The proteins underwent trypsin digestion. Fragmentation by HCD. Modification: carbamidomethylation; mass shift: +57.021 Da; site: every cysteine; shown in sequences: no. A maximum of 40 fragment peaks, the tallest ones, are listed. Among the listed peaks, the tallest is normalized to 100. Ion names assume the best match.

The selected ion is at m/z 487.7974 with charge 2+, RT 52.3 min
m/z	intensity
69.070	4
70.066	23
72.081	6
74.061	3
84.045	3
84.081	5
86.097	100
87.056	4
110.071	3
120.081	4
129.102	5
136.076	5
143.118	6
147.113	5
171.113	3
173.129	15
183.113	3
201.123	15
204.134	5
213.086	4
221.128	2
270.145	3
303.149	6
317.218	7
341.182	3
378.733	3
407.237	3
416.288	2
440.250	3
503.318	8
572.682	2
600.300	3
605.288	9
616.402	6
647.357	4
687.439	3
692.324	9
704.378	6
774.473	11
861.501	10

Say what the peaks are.
y1+ +K = 147.113, y2+ +G = 204.134, y3+ +L = 317.218, y4+ +V = 416.288, y5+ +S = 503.318, y6+ +L = 616.402, y7+ +A = 687.439, y8+ +S = 774.473, y9+ +S = 861.501, b2+ +IS = 201.123, y1-H2O+ = 129.102, y8-H2O++ = 378.733, b2-H2O+ = 183.113, b3-H2O+ = 270.145, b4-H2O+ = 341.182, a2+ = 173.129, LG-CO internal = 143.118, LG internal = 171.113, imm(V) = 72.081, imm(K-NH3) = 84.081, imm(L/I) = 86.097

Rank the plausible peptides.
ISSALSVLGK, probability 0.99

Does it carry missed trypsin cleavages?
None were missed.

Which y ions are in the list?
y1, y2, y3, y4, y5, y6, y7, y8 and y9.

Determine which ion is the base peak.
The peak at m/z 86.097 is imm(L/I): the immonium ion of leucine or isoleucine.